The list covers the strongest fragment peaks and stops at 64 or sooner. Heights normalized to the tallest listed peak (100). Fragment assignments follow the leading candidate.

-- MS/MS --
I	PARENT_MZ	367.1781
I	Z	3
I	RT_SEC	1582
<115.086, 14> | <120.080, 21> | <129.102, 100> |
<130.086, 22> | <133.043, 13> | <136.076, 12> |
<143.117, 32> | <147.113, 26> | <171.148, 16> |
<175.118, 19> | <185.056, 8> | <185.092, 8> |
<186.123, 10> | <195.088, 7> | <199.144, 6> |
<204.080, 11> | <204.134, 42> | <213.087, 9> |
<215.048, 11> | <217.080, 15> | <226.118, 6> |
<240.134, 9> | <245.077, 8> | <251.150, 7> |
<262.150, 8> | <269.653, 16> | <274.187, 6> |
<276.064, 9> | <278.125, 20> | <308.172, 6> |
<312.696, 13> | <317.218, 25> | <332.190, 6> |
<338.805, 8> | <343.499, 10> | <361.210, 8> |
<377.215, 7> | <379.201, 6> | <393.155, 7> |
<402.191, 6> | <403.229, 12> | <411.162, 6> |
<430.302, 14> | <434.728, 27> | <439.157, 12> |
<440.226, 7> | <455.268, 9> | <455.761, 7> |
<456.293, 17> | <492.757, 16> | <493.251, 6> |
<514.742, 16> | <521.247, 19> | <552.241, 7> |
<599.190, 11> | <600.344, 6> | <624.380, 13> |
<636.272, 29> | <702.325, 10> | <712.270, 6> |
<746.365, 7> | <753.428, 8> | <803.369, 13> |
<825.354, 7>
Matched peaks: {"y1 +K": 147.113, "y2 +G": 204.134, "y3 +I": 317.218, "y4 +I": 430.302, "y6 +GH": 624.380, "y6^2": 312.696, "y7 +E": 753.428, "y7^2": 377.215, "y8^2 +D": 434.728, "y9^2 +C(cam)": 514.742, "y9^3": 343.499, "y1-H2O": 129.102, "y1-NH3": 130.086, "y2-H2O": 186.123, "a2": 204.080, "internal GHI": 308.172, "internal DEGH": 439.157, "imm C(cam)": 133.043}
Peptide call: AC(cam)DEGHIIGK
Conf.: firm, 99%
Mods: carbamidomethylation on C2 | Calculated mass: 1098.5128 Da | Precursor error: -0.3 ppm | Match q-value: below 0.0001 | From protein: Isovaleryl-CoA dehydrogenase, mitochondrial (Ivd, A0A9J7G720) | Protein positions: 375-384 | Precursor neutral mass: 1098.512 Da | Residues the ladder does not order: G5-H6

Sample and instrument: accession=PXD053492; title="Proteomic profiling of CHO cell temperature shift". The sample comes from Cricetulus griseus. The sample: strain: CHO-K1 (monoclonal antibody producing); material: cells; medium: SFM-II; treatment: temperature shift to 31 °C. Proteins were cut into peptides with trypsin. Instrument = Orbitrap Eclipse; fragmentation = HCD.